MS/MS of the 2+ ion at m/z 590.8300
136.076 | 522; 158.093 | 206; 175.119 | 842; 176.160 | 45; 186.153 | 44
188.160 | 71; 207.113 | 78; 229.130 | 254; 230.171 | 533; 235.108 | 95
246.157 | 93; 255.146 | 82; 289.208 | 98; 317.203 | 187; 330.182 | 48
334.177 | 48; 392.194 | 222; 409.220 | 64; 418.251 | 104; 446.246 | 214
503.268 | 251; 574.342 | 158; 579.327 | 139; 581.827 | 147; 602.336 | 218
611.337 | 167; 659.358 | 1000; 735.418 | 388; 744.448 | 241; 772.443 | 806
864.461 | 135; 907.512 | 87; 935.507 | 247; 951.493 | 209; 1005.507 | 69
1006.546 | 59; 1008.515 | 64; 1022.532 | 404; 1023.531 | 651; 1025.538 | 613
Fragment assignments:
| m/z | ion |
|---|---|
| 175.119 | y1 +R |
| 246.157 | y2 +A |
| 409.220 | y3 +Y |
| 579.327 | y5 +GL |
| 735.418 | y7 +GV |
| 864.461 | y8 +E |
| 317.203 | b1 +(+229.16)-S |
| 446.246 | b2 +E |
| 503.268 | b3 +G |
| 602.336 | b4 +V |
| 659.358 | b5 +G |
| 772.443 | b6 +L |
| 935.507 | b7 +Y |
| 1006.546 | b8 +A |
| 158.093 | y1-17 |
| 229.130 | y2-17 |
| 392.194 | y3-17 |
| 289.208 | a1 |
| 418.251 | a2 |
| 574.342 | a4 |
| 744.448 | a6 |
| 907.512 | a7 |
| 581.827 | prec-18^2+ |
| 207.113 | YA-28 internal |
| 235.108 | YA internal |
| 334.177 | GLY internal |
| 136.076 | Imm-Y |
| 230.171 | whole tag |
Interpretation: (+229.16)-SEGVGLYAR
Estimated confidence: secure, 99%
Modifications: a TMT 6/10/11-plex tag on the N-terminus
Chemical formula: C49[13C]4H86N13[15N]O16
Theoretical neutral mass: 1179.6451 Da
Precursor error: +0.3 ppm
Taxon: Drosophila melanogaster
Measured neutral mass: 1179.645 Da

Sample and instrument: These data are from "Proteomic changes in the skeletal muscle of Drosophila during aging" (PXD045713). Sample: Drosophila melanogaster. Experimental condition: run type: fraction series; strain: w1118; material: thorax (skeletal muscle), male; mixed conditions: age 1 week and 8 weeks; fraction: 12. The sample was digested using trypsin. Mass spectrometer Orbitrap Fusion, fragmentation HCD.